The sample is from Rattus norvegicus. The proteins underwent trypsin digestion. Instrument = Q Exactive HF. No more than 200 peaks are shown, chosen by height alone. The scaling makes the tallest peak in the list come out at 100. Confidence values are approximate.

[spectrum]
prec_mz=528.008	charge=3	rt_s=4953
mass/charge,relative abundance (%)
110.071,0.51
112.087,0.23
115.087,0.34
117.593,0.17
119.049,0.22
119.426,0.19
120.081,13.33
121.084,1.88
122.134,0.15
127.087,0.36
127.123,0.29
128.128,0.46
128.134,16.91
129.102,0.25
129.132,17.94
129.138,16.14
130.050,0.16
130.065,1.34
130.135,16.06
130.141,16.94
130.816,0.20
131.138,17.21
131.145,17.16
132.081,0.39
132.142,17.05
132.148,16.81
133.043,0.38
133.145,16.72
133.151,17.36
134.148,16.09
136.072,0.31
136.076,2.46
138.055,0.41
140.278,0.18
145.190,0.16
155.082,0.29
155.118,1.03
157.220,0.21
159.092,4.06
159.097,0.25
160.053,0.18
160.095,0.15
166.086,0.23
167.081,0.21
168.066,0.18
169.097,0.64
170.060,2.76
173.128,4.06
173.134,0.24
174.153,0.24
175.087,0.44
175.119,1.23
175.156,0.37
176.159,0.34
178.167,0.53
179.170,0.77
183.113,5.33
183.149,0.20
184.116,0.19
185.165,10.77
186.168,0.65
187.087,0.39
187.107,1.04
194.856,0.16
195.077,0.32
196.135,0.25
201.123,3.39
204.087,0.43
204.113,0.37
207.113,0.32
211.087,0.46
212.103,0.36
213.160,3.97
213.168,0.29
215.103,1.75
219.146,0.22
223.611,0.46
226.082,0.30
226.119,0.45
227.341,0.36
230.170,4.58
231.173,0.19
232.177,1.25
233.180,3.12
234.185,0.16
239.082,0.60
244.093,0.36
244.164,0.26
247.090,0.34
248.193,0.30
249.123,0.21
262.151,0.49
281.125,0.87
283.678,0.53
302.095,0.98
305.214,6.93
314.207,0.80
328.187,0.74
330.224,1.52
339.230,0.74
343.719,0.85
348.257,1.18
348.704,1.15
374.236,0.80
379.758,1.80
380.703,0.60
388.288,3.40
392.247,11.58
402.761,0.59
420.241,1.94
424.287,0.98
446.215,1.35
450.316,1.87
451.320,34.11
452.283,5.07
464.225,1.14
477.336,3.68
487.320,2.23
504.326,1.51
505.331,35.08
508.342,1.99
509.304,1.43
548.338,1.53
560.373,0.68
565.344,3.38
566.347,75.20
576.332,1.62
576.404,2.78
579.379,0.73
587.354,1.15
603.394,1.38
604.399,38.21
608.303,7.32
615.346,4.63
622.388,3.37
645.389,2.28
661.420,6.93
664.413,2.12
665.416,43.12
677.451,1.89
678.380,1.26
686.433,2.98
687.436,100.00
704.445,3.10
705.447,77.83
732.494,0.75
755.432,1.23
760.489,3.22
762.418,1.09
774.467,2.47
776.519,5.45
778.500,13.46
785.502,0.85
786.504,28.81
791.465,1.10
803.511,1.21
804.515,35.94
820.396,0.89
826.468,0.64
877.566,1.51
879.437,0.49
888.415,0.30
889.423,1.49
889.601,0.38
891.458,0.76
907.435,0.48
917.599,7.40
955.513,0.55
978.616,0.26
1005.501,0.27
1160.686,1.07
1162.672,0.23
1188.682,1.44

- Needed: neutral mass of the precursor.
  First m/z − 1.00728, then × 3: 1581.002 Da.

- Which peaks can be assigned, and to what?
  451.320,y1 +K[+304.2071]
566.347,y2 +D
283.678,y2^2
665.416,y3 +V
778.500,y4 +L
877.566,y5 +V
978.616,y6 +T
392.247,b1 +[+304.2071]-S
505.331,b2 +I
604.399,b3 +V
705.447,b4 +T
804.515,b5 +V
917.599,b6 +L
548.338,y2-H2O
760.489,y4-H2O
487.320,b2-H2O
687.436,b4-H2O
786.504,b5-H2O
477.336,a2
576.404,a3
677.451,a4
776.519,a5
889.601,a6
173.128,internal-VT-CO
183.113,internal-VT-H2O
185.165,internal-IV-CO
187.107,internal-VD-CO
201.123,internal-VT
213.160,internal-IV
215.103,internal-VD
314.207,internal-IVT
328.187,internal-LVD
305.214,intact tag
127.123,tag reporter
128.128,tag reporter
128.134,tag reporter
129.132,tag reporter
129.138,tag reporter
130.135,tag reporter
130.141,tag reporter
131.138,tag reporter
131.145,tag reporter
132.142,tag reporter
132.148,tag reporter
133.145,tag reporter
133.151,tag reporter
134.148,tag reporter
184.116,internal-VT-H2O isotope
186.168,internal-IV-CO isotope

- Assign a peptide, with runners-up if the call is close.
  [+304.2071]-SIVTVLVDK[+304.2071]
Posterior probability: 99%